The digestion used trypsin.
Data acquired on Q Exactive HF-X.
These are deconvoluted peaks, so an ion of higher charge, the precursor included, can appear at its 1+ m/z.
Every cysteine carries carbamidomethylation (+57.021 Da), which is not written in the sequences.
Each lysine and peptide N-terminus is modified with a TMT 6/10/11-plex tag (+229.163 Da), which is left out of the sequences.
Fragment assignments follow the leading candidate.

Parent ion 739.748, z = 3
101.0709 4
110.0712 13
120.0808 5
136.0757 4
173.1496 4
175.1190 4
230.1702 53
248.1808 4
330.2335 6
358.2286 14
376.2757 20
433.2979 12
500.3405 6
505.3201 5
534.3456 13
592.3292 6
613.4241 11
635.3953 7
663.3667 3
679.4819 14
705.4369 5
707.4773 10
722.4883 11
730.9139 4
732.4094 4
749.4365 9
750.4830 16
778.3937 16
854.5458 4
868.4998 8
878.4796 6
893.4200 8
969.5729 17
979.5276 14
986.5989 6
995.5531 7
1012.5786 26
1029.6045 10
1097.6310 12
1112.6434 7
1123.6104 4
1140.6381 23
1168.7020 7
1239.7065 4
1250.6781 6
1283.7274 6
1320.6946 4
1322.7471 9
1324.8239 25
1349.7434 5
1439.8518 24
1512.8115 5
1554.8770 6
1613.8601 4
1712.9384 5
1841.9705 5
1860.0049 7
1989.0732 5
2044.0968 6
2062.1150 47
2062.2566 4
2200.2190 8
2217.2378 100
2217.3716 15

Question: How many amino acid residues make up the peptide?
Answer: A total of 13 residues.

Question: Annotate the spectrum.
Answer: 376.2757: y1; 505.3201: y2; 705.4369: y4; 868.4998: y5; 1324.8239: y7; 1439.8518: y8; 1554.8770: y9; 1860.0049: y12; 358.2286: b1; 592.3292: b3; 663.3667: b4; 778.3937: b5; 893.4200: b6; 1250.6781: b7; 1349.7434: b8; 1512.8115: b9; 1613.8601: b10; 1712.9384: b11; 1841.9705: b12; 330.2335: a1; 2217.2378: prec; 101.0709: imm(Q); 120.0808: imm(F); 136.0757: imm(Y); 230.1702: whole tag

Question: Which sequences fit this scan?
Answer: QFSAN[Deamidated]DKVYTVEK
Posterior probability: 99%

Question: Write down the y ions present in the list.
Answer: y1, y2, y4, y5, y7, y8, y9 and y12.

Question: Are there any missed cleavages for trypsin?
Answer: The missed-cleavage count is 1, with no cut after K7.

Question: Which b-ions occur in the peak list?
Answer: b1, b3, b4, b5, b6, b7, b8, b9, b10, b11 and b12.